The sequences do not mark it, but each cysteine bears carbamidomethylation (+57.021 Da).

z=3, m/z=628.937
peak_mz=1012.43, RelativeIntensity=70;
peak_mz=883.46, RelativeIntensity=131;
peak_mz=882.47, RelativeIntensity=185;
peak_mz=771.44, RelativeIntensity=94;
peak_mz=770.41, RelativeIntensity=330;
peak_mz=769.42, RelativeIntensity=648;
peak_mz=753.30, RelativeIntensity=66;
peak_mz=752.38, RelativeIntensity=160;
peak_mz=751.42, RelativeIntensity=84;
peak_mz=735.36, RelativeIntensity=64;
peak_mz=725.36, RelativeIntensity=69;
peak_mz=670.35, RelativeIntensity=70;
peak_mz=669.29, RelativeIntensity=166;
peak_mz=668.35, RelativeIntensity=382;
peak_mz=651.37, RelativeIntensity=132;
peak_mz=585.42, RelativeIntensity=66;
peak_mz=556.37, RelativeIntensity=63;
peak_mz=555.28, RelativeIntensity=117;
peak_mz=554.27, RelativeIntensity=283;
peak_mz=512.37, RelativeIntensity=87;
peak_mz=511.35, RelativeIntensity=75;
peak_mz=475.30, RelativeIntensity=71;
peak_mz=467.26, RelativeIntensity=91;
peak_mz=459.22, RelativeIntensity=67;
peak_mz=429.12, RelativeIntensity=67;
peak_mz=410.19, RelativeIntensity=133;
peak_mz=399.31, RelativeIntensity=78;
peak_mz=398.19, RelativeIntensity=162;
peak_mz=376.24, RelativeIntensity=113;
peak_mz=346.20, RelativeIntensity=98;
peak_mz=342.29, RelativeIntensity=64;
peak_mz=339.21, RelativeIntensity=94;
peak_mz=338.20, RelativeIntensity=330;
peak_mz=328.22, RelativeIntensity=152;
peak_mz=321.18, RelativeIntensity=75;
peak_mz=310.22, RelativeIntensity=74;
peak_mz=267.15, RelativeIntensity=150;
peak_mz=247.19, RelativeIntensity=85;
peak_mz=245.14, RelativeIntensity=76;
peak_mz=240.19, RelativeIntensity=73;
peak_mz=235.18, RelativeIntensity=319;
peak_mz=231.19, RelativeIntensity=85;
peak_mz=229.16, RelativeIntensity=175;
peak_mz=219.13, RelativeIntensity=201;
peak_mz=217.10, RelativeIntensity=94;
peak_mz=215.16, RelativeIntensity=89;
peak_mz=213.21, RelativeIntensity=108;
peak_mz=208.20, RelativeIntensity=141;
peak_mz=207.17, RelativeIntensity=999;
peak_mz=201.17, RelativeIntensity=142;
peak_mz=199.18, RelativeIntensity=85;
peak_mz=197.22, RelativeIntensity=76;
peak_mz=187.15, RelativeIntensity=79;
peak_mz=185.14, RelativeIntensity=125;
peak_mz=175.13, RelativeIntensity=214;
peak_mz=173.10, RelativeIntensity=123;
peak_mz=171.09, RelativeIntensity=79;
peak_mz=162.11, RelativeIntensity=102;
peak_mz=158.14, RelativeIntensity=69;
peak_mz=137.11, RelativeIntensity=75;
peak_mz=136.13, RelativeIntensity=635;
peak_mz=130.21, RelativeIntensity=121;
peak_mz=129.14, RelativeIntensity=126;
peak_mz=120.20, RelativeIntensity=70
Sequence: SFYMDETEITNSEYR
ID confidence: almost certain, 99%
Could also be: none close
Molecular formula: C81H117N19O31S | Matched intensity: 60% | Cleavages seen: 9 of 14 | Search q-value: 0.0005 | Order taken from the database: S1-F2, M4-E8
Fragment ions: 175.13 (y1) | 338.20 (y2) | 467.26 (y3) | 554.27 (y4) | 668.35 (y5) | 769.42 (y6) | 882.47 (y7) | 235.18 (b2) | 398.19 (b3) | 158.14 (y1-NH3) | 321.18 (y2-NH3) | 651.37 (y5-NH3) | 751.42 (y6-H2O) | 752.38 (y6-NH3) | 735.36 (y12-H2O^2+) | 217.10 (b2-H2O) | 207.17 (a2) | 120.20 (imm. F) | 136.13 (imm. Y) | 555.28 (y4 13C) | 669.29 (y5 13C) | 753.30 (y6-NH3 13C) | 770.41 (y6 13C) | 883.46 (y7 13C)

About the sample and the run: Source organism: Flavobacterium sp. 316. Recorded for this sample: strain: DSM2064 (UW101); treatment: phosphate replete; dose: 1.4 mM KH2PO4; medium: Minimal A medium with glucose. Protease used: trypsin. Run on Orbitrap Fusion ETD. Fragment masses are of low resolution, good to about 0.5 m/z.